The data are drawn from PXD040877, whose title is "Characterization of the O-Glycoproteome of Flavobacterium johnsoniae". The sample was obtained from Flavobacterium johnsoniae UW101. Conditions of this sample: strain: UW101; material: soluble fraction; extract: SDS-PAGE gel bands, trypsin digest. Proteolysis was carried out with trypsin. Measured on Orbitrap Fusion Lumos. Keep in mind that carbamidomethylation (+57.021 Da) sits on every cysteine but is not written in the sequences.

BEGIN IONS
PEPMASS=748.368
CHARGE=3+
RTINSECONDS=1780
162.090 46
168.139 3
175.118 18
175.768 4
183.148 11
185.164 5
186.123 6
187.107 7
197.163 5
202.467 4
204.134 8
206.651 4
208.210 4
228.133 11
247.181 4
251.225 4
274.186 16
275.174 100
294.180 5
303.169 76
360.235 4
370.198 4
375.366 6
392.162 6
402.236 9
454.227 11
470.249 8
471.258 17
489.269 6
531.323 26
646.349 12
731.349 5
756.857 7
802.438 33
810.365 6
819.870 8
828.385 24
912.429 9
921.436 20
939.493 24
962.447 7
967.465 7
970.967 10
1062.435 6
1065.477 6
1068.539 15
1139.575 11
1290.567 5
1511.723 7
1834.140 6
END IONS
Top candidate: (+26)-IYVSVGSGSNNAEHGVDKEVR
Conf.: 0.85
Lower-ranked matches: none close
Explained intensity: 68%; Backbone bonds with an ion: 13 of 20; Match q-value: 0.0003; Protein's organism: Flavobacterium johnsoniae
Marked peaks: [(175.118, "y1"), (187.107, "VS internal"), (274.186, "y2"), (275.174, "a2"), (303.169, "b2"), (402.236, "b3"), (470.249, "y8^2"), (471.258, "b4-H2O"), (489.269, "b4"), (531.323, "y4"), (646.349, "y5"), (802.438, "y7"), (819.870, "y16-NH3^2"), (828.385, "y16^2"), (912.429, "b18-NH3^2"), (921.436, "y18^2"), (939.493, "y8"), (970.967, "y19^2"), (1068.539, "y9"), (1139.575, "y10"), (1511.723, "y14")]